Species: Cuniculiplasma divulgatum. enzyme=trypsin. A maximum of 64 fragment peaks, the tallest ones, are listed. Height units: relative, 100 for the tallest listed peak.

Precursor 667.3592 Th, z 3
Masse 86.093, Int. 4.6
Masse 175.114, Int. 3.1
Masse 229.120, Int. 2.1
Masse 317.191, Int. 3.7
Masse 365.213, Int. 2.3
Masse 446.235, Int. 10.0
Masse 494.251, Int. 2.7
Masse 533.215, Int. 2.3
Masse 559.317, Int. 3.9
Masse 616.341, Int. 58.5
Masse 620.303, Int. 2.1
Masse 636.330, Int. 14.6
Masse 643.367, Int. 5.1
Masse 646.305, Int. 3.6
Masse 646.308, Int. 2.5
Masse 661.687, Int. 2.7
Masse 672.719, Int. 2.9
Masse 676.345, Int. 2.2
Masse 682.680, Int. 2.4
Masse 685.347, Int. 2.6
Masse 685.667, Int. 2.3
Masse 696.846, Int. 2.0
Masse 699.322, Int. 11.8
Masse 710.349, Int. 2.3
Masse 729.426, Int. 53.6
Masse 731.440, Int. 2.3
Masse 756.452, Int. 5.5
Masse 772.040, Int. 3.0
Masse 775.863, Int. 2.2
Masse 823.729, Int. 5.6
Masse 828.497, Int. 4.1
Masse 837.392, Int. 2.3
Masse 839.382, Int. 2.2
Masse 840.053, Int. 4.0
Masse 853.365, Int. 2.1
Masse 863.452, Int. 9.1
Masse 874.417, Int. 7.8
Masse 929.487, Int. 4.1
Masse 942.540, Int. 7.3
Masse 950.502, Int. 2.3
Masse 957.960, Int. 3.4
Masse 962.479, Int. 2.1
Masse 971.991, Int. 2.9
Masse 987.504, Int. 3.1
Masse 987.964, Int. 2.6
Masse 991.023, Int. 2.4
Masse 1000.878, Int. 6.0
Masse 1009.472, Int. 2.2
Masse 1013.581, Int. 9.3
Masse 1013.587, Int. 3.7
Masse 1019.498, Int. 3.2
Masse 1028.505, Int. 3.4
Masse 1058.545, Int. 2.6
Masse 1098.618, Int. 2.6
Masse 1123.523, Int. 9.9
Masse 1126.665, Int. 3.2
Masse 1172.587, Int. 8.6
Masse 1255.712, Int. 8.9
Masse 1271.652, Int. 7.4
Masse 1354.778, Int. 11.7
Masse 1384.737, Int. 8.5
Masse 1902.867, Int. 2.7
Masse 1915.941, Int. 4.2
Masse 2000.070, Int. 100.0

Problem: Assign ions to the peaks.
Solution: 317.191 y3+; 446.235 y4+; 559.317 y5+; 616.341 y6+; 729.426 y7+; 365.213 y7++; 828.497 y8+; 942.540 y9+; 1013.581 y10+; 1126.665 y11+; 1255.712 y12+; 1354.778 y13+; 533.215 b5+; 646.305 b6+; 874.417 b8+; 987.504 b9+; 1058.545 b10+; 1172.587 b11+; 1271.652 b12+; 1384.737 b13+; 661.687 p-NH3+++; 2000.070 p+; 229.120 int. DI

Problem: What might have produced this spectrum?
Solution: TTTNDIVEIANVLGIEAAR (confidence 0.99)

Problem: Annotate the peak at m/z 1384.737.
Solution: The peak at m/z 1384.737 belongs to b13+, i.e. the first 13 residues (TTTNDIVEIANVL), charge 1+.

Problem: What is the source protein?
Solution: DNA-directed RNA polymerase subunit Rpo1C (rpo1C, A0A1R4A8L7), residues 401 to 419.